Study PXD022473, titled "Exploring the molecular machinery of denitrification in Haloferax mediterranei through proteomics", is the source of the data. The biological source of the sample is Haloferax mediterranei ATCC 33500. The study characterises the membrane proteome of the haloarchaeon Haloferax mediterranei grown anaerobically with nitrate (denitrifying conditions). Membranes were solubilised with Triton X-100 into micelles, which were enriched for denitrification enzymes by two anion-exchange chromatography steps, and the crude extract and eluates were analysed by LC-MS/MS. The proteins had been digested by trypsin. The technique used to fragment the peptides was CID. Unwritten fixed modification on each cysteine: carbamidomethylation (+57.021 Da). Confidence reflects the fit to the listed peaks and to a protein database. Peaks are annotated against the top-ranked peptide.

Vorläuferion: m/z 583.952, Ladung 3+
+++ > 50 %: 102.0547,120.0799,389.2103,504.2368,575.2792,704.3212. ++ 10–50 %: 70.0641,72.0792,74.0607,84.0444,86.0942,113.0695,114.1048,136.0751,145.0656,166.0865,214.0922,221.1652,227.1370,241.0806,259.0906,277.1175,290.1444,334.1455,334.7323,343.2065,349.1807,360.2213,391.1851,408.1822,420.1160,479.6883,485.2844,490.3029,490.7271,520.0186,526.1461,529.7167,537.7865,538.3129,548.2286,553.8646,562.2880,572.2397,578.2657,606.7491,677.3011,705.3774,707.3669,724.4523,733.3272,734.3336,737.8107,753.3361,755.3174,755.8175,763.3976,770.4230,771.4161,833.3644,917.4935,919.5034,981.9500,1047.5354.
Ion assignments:
y(2) +DR 290.1444
y(3) +V 389.2103
y(4) +D 504.2368
y(5) +A 575.2792
y(6) +E 704.3212
y(7) +E 833.3644
b(6) 770.4230
b(7) +F 917.4935
y(7)-H2O 2+ 408.1822
imm. P 70.0641
imm. V 72.0792
imm. E-H2O 84.0444
imm. E 102.0547
imm. F 120.0799
imm. Y 136.0751
Rank 1: LPLPWYFEEADVDR
Posterior probability: 0.99
Modifications: none; Chemical formula: C83H116N18O24; Calculated monoisotopic mass: 1748.8410 Da; Explained intensity: 45%; Measured neutral mass: 1748.834 Da; Residues whose order the peaks leave open: L1-Y6, D13-R14